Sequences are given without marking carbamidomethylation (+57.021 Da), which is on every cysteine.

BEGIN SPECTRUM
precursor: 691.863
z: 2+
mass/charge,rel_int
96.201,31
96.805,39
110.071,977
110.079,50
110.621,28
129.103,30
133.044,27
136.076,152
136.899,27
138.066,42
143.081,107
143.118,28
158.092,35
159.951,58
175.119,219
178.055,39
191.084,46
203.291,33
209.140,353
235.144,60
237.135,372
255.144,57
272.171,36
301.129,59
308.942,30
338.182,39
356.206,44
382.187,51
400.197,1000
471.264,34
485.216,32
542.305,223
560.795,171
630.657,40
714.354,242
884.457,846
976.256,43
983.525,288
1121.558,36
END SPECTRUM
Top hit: VYHVGLGDAAQPR (99%)
Monoisotopic mass: 1381.7102 Da; Matched intensity: 88%; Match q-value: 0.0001; From protein: Extracellular sulfatase Sulf-2 (SULF2, Q8IWU5); Position in protein: 548-560
Peaks accounted for:
175.119 → y1
272.171 → y2
471.264 → y4
542.305 → y5
714.354 → y7
884.457 → y9
983.525 → y10
560.795 → y11++
400.197 → b3
158.092 → y1-NH3
255.144 → y2-NH3
382.187 → b3-H2O
235.144 → a2
143.081 → internal-AA
209.140 → internal-HV-CO
237.135 → internal-HV
301.129 → internal-YH
110.071 → immonium H
136.076 → immonium Y

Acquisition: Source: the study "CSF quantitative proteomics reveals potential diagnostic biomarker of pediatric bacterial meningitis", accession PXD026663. Sample organism: Homo sapiens. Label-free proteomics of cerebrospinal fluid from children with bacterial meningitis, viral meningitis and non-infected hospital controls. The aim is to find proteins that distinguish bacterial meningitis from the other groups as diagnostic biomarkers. Sample details: material: cerebrospinal fluid. Enzyme used for proteolysis: trypsin. MS instrument: Q Exactive. Where isotope peaks gave a fragment's charge, it was converted to its singly charged m/z.